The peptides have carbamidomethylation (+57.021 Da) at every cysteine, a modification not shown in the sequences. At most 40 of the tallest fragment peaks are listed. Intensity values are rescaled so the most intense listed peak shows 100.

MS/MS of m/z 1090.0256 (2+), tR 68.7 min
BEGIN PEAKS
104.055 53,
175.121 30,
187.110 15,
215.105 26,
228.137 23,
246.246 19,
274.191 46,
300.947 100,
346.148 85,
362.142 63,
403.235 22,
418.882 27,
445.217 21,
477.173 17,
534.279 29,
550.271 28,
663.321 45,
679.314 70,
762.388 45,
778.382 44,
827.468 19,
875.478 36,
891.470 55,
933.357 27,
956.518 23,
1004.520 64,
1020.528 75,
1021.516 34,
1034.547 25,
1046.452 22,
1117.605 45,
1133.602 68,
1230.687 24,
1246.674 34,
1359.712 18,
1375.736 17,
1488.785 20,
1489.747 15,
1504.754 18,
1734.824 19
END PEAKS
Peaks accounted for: {"y1": 175.121, "y2": 274.191, "y3": 403.235, "y4": 550.271, "y5": 679.314, "y6": 778.382, "y7": 891.470, "y8": 1020.528, "y9": 1133.602, "y10": 1246.674, "y11": 1375.736, "y12": 1504.754, "y14": 1734.824, "b2": 215.105, "b3": 346.148, "b4": 445.217, "b8": 933.357, "b9": 1046.452, "y7-64": 827.468, "y8-64": 956.518, "a2": 187.110, "imm(M)": 104.055}
Matches:
#1 VDMVDDEELLELVEM(ox)EVR: confident, 99%
Modifications: oxidation on M15 | Chemical formula: C91H151N21O36S2 | Monoisotopic mass: 2178.0072 Da | Error: +13.5 ppm | Order taken from the database: V1-D2

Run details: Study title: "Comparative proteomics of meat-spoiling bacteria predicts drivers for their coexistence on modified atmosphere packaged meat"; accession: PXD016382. Sample details: material: bacterial cells; medium: meat simulation medium; time: exponential growth phase. enzyme=trypsin. Which instrument and fragmentation? Q Exactive HF-X and HCD.